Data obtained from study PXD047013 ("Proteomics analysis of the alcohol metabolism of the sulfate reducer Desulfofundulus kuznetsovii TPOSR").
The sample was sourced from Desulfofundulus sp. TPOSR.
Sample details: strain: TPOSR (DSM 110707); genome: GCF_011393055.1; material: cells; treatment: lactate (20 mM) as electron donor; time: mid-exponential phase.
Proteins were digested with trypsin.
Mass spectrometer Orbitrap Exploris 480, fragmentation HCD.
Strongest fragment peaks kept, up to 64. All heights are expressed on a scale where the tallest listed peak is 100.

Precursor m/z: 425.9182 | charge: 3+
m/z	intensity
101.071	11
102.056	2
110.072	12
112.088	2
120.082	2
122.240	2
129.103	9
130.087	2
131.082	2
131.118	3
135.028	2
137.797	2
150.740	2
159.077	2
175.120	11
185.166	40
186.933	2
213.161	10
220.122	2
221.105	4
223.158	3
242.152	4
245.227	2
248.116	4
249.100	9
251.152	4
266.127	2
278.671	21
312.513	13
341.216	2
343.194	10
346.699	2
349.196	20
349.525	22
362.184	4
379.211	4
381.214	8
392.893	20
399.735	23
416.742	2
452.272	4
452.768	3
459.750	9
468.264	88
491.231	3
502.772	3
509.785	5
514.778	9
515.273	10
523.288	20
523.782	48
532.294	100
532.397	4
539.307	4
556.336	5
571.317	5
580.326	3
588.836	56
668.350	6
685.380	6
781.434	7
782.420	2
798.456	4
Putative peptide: VLQHLEGRPAR, probability 99%
Mods: none | Formula: C55H94N20O15 | Calculated monoisotopic mass: 1274.7208 Da | Matched intensity: 78% | Backbone bonds with an ion: 7 of 10 | Protein match: Dihydropteroate synthase (SAMN02745219_01051, A0A1M6DY68) | Measured neutral mass: 1274.733 Da | Stretches of unproven order: G7-A10
Matched peaks: 101.071 -> immonium Q; 102.056 -> immonium E; 110.072 -> immonium H; 112.088 -> immonium R-NH3; 175.120 -> y(1); 185.166 -> a(2); 213.161 -> b(2); 223.158 -> internal HL-CO; 242.152 -> internal LQ; 251.152 -> internal HL; 266.127 -> internal QH; 278.671 -> y(5)^2; 312.513 -> y(8)^3; 341.216 -> b(3); 343.194 -> y(6)^2; 379.211 -> internal LQH; 392.893 -> y(10)^3; 399.735 -> y(7)^2; 459.750 -> y(8)-NH3^2; 468.264 -> y(8)^2; 523.288 -> y(9)-H2O^2; 523.782 -> y(9)-NH3^2; 532.294 -> y(9)^2; 539.307 -> y(5)-NH3; 556.336 -> y(5); 580.326 -> y(10)-NH3^2; 588.836 -> y(10)^2; 668.350 -> y(6)-NH3; 685.380 -> y(6); 781.434 -> y(7)-NH3; 798.456 -> y(7)